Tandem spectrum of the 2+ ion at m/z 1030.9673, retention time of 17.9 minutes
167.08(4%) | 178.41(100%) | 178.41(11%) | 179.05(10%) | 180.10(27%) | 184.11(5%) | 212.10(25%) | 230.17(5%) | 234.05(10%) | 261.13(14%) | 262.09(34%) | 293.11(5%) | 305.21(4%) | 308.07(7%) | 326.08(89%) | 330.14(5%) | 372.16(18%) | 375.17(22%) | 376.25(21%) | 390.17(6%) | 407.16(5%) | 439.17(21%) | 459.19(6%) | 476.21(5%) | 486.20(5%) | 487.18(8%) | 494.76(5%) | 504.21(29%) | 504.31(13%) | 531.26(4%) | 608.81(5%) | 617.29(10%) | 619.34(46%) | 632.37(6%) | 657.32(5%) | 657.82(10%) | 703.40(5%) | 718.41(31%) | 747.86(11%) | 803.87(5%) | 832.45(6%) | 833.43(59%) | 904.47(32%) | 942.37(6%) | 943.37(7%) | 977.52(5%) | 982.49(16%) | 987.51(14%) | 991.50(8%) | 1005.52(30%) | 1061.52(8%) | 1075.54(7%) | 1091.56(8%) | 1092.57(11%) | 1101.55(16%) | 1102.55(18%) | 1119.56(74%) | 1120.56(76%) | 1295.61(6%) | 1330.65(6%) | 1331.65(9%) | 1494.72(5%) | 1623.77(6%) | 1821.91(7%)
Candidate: [TMTpro]-AQDVDATNPNYEIM[Oxidation]C[Carbamidomethyl]
How sure: firm
Runners-up: none close
Mods: a TMTpro tag on the N-terminus, oxidation on M14 and carbamidomethylation on C15 | Formula: C79[13C]7H134N20[15N]2O32S2 | Calculated monoisotopic mass: 2059.9151 Da | Matched intensity: 72% | Backbone bonds with an ion: 12 of 14 | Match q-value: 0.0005 | From protein: Kinesin-like protein KIF2A (KIF2A, O00139) | Protein positions: 185-199 | Specificity: one end was not made by the enzyme | Order taken from the database: P9-N10, Y11-E12
Peak annotations: y1 179.05, y2 326.08, y3 439.17, y7 942.37, b1 376.25, b2 504.31, b3 619.34, b4 718.41, b5 833.43, b6 904.47, b7 1005.52, b8 1119.56, b10 1330.65, y2-CH4SO 262.09, y2-H2O 308.07, y3-CH4SO 375.17, y4-CH4SO 504.21, b7-H2O 987.51, b8-H2O 1101.55, a7 977.52, a8 1091.56, internal-NP-CO 184.11, internal-NP 212.10, internal-IM[Oxidation] 261.13, internal-YE 293.11, internal-EIM[Oxidation]-H2O 372.16, internal-EIM[Oxidation] 390.17, internal-NYE 407.16, internal-PNYEI 617.29, cleaved tag 305.21, y7 M+1 943.37, a8 M+1 1092.57, b8-H2O M+1 1102.55, b8 M+1 1120.56, b10 M+1 1331.65

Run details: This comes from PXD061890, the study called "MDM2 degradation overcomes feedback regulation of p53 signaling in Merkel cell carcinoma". Organism of origin: Homo sapiens. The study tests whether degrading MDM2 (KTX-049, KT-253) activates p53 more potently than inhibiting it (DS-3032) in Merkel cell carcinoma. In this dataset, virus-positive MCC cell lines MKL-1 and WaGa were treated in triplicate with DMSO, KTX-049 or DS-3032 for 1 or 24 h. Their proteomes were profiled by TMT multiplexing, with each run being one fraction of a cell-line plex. Digestion protease: trypsin. Instrument: Orbitrap Fusion Lumos (fragmentation by HCD).